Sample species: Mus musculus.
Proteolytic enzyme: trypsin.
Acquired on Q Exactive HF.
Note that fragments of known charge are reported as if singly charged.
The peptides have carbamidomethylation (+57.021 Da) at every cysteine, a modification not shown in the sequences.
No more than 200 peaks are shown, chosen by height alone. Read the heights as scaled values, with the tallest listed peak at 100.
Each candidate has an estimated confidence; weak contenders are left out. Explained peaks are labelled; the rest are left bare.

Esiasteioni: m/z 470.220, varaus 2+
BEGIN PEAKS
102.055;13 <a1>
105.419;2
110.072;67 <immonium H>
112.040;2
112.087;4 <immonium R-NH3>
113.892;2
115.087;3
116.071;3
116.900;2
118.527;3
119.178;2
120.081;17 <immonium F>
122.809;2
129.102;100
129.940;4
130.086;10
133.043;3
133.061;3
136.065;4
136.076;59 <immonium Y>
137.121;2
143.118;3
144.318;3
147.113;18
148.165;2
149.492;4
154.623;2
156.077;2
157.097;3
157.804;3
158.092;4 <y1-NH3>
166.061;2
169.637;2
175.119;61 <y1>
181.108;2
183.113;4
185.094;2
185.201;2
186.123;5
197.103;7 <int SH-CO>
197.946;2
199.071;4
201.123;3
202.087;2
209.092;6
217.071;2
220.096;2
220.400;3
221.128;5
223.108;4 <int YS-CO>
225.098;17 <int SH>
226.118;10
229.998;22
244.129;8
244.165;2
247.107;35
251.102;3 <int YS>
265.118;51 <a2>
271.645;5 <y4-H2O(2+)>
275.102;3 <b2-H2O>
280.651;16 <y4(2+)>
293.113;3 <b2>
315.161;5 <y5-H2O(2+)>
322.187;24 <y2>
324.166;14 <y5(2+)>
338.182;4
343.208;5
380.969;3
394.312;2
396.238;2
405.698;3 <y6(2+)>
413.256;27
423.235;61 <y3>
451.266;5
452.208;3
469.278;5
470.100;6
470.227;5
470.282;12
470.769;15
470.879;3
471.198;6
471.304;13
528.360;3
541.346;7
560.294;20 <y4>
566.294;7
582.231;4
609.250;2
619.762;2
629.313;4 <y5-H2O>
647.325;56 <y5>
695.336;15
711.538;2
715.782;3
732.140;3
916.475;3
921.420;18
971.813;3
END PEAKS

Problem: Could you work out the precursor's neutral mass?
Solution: Applying (m/z − 1.00728) × 2 yields 938.425 Da.

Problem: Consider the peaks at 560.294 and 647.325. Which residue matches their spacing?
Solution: Measured gap 87.031 versus residue mass 87.032: a match to serine (S).

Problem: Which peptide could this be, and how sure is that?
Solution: EYSHTFR (very strong, 98%)

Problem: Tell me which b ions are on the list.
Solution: b2.

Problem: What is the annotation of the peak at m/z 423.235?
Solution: The peak at m/z 423.235 comes from y3, that is, the last 3 residues (TFR), charge 1+.

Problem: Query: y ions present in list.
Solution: y1, y2, y3, y4, y5 and y6.